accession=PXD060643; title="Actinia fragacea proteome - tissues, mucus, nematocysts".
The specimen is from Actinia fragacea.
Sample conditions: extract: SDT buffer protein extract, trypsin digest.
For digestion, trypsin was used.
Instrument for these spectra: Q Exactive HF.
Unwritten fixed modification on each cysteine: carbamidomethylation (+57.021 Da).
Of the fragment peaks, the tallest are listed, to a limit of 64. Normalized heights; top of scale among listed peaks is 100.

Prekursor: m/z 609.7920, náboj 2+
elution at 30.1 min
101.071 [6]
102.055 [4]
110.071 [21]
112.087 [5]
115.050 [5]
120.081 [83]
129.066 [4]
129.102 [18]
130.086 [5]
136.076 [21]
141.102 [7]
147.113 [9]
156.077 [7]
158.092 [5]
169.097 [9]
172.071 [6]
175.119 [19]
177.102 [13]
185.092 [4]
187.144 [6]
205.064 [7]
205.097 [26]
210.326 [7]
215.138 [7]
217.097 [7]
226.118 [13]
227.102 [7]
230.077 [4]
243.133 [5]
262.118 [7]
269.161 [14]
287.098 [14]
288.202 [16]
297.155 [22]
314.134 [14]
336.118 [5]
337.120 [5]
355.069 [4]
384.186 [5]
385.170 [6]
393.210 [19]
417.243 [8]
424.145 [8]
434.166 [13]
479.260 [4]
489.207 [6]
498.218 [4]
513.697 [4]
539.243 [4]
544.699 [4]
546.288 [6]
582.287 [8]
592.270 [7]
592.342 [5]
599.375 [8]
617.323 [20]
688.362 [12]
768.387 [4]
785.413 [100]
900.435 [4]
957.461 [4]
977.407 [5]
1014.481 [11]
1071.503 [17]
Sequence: FGGGDPAAEEIR (99%)
Modifications: none
Monoisotopic mass: 1217.5677 Da
Precursor error: +1.5 ppm
Intensity explained: 62%
Backbone bonds with an ion: 11 of 11
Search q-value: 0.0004
Termini: one end was not made by the enzyme
Fragment ions:
175.12 → y1
288.20 → y2
417.24 → y3
546.29 → y4
617.32 → y5
688.36 → y6
785.41 → y7
393.21 → y7²⁺
900.44 → y8
957.46 → y9
1014.48 → y10
1071.50 → y11
205.10 → b2
262.12 → b3
434.17 → b5
158.09 → y1-NH3
768.39 → y7-NH3
177.10 → a2
115.05 → GG internal
141.10 → PA-CO internal
169.10 → PA internal
172.07 → GGG internal
215.14 → EI-CO internal
230.08 → GGD internal
243.13 → EI internal
287.10 → GGGD internal
498.22 → PAAEE internal
102.06 → immonium E
112.09 → immonium R-NH3
120.08 → immonium F